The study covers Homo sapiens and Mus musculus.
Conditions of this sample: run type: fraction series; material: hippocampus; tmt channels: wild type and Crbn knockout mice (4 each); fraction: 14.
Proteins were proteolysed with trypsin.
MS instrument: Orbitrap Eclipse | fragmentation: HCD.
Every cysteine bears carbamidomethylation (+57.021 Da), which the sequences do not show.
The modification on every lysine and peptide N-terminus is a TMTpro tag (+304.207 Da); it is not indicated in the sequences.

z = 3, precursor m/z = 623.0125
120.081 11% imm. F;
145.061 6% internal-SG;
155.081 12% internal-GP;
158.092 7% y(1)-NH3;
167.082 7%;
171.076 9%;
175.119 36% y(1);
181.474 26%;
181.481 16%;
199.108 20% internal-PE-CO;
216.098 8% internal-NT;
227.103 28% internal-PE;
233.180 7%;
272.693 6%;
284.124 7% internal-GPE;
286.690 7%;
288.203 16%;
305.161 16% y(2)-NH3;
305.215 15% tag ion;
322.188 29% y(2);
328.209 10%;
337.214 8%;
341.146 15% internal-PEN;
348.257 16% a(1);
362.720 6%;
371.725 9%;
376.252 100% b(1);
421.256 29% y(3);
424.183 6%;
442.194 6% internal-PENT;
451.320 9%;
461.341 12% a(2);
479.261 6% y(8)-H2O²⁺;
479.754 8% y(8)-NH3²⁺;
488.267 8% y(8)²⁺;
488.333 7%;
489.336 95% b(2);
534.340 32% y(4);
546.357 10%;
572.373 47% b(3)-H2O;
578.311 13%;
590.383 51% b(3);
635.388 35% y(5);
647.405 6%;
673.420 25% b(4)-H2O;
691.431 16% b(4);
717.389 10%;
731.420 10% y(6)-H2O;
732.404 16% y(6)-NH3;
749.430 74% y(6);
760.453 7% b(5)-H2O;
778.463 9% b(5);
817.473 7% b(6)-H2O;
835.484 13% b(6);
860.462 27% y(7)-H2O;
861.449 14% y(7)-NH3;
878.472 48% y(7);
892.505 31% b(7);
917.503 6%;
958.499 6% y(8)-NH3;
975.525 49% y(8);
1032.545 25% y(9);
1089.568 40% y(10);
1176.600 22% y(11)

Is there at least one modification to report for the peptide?
No, nothing to report.

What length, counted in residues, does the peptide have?
15 amino acid residues.

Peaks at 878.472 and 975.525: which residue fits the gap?
The peaks are 97.053 apart, matching proline (P) with residue mass 97.053.

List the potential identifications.
ALTTSGGPENTLVFR, firm